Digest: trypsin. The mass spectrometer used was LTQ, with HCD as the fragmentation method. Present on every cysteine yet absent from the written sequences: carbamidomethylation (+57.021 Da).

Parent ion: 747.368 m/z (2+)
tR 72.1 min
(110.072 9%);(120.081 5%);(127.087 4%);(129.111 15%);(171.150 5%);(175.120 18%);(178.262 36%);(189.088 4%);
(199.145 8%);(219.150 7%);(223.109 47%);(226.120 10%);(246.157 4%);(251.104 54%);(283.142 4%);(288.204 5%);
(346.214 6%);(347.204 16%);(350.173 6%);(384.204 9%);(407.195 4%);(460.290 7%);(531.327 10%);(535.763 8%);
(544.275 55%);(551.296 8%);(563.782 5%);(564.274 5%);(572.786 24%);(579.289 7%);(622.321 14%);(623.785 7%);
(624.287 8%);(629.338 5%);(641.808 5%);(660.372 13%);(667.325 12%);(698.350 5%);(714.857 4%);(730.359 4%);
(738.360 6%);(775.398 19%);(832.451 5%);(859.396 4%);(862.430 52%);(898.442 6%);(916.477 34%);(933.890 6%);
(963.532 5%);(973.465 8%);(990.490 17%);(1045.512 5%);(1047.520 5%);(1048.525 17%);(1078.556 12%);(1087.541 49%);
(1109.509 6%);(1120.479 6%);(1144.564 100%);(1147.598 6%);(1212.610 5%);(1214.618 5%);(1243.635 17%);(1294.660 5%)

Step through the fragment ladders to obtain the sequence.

In neutral form, the 2+ precursor at m/z 747.368 has a mass of 1492.721 Da.

y ions in order from the C-terminus, measured from water plus a proton (19.018):
y1 175.120: +156.102 = R
y2 246.157: +71.037 = A
y3 347.204: +101.047 = T
y4 460.290: +113.086 = L/I
y5 531.327: +71.037 = A
y6 660.372: +129.045 = E
y7 775.398: +115.026 = D
y8 862.430: +87.032 = S
y9 990.490: +128.060 = Q
y10 1087.541: +97.051 = P
y11 1144.564: +57.023 = G
y12 1243.635: +99.071 = V
From the final y ion to the whole peptide (MH+): 250.09 = possibly S + Y (order not shown)

From the N-terminus, the b series, with one proton (1.007) as its origin:
b2 251.104: +250.097 = possibly S + Y (order not shown)
b3 350.173: +99.069 = V
b4 407.195: +57.022 = G

The steps fix (250.097 Da)VGPQSDEALTAR, where a mass stands for residues that they leave open. L stands for leucine or isoleucine, which have the same mass.

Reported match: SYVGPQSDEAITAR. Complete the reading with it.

250.097 = SY (calculated 250.095)
The whole peptide comes to 1492.716 Da, against 1492.721 measured.

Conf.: high, 99%
Annotation:
- 1144.564: y11
- 544.275: y10^2+
- 251.104: b2
- 862.430: y8
- 1087.541: y10
- 223.109: a2
- 572.786: y11^2+
- 775.398: y7
- 175.120: y1
- 1243.635: y12
- 990.490: y9
- 347.204: y3
- 622.321: y12^2+
- 660.372: y6
- 226.120: internal PQ
- 531.327: y5
- 535.763: y10-17^2+
- 973.465: y9-17
- 460.290: y4
- 350.173: b3
- 738.360: p-18^2+
- 564.274: y11-17^2+
- 563.782: y11-18^2+
- 407.195: b4
- 283.142: internal GPQ
- 246.157: y2